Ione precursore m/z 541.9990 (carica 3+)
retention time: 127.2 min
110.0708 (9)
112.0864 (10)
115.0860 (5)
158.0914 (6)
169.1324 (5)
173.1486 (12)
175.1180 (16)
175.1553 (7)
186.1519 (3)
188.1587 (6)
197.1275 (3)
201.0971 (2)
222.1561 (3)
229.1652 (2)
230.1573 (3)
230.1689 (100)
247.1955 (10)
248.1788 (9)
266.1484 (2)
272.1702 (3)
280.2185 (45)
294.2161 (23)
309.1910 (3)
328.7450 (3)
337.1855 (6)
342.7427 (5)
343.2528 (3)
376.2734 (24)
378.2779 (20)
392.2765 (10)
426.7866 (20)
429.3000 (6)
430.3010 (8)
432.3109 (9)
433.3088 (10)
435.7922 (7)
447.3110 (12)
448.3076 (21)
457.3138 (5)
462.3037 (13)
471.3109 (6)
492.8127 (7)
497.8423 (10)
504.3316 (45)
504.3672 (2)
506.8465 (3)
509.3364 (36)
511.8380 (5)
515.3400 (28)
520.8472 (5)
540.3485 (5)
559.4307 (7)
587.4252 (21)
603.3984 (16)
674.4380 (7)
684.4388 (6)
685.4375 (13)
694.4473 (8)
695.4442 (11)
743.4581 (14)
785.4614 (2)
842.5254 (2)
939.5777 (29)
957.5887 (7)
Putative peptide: (+229.16)-K(+229.16)PVS(+79.97)AVGAK(+229.16), probability 99%
Modifications: a TMT 6/10/11-plex tag on the N-terminus, a TMT 6/10/11-plex tag on K1, phosphorylation on S4 and a TMT 6/10/11-plex tag on K9 | Chemical formula: C62[13C]12H130N14[15N]3O20P | Precursor mass error: +1.4 ppm | Explained intensity: 52% | Protein: Central apparatus associated protein C1a-32 (CHLRE_09g389282v5, Q45QX5) | Position in protein: 277-285 | Taxon: Chlamydomonas reinhardtii
Ions assigned:
mz,ion
230.1689,cleaved tag
504.3316,y3
509.3364,parent-98^3
939.5777,y8-98
376.2734,y1
294.2161,b1^2
587.4252,b1
426.7866,b4-98^2
603.3984,y4
743.4581,y6-98
462.3037,b5-98^2
447.3110,y2
392.2765,b3^2
674.4380,y5
559.4307,a1
429.3000,y2-18
540.3485,b7-98^2
511.8380,b6-98^2
342.7427,b2^2
842.5254,y7-98

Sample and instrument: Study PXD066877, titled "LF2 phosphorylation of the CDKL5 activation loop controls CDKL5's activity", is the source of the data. Origin (species): Chlamydomonas reinhardtii. Recorded for this sample: method: TMT 6-plex, Q Exactive Plus. Proteins were proteolysed with trypsin. Fragmentation type: HCD.